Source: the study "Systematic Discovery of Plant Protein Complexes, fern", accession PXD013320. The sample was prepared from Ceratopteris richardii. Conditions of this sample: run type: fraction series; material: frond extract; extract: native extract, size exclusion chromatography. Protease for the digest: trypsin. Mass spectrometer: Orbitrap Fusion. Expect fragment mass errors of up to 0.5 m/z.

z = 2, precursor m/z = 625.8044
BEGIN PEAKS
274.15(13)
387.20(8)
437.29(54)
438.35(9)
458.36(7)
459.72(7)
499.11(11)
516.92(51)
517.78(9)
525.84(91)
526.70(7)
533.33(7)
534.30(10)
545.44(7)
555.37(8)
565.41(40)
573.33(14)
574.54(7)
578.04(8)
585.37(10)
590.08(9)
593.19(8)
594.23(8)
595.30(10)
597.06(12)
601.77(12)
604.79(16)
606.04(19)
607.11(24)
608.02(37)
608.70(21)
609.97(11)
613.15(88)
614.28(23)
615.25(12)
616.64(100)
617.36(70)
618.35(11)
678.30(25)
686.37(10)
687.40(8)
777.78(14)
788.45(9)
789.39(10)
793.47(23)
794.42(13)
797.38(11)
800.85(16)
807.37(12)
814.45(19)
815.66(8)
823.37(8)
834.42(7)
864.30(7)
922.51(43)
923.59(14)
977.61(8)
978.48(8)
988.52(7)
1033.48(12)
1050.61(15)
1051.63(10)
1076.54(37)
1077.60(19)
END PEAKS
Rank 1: AEQEDLQYVR (99%)
Molecular formula: C53H83N15O20 | Error: +0.3 ppm | Bond coverage: 8 of 9 | Organism: Ceratopteris richardii | Order not fixed by the main ion series: A1-E2
Fragment matches: 274.15 y2; 437.29 y3; 438.35 y3+i; 458.36 b4; 516.92 y8-H2O²⁺; 525.84 y8²⁺; 565.41 y4; 573.33 b5; 616.64 prec-H2O²⁺; 678.30 y5; 686.37 b6; 793.47 y6; 794.42 y6+i; 797.38 b7-NH3; 814.45 b7; 922.51 y7; 923.59 y7+i; 977.61 b8; 1050.61 y8; 1051.63 y8+i; 1076.54 b9; 1077.60 b9+i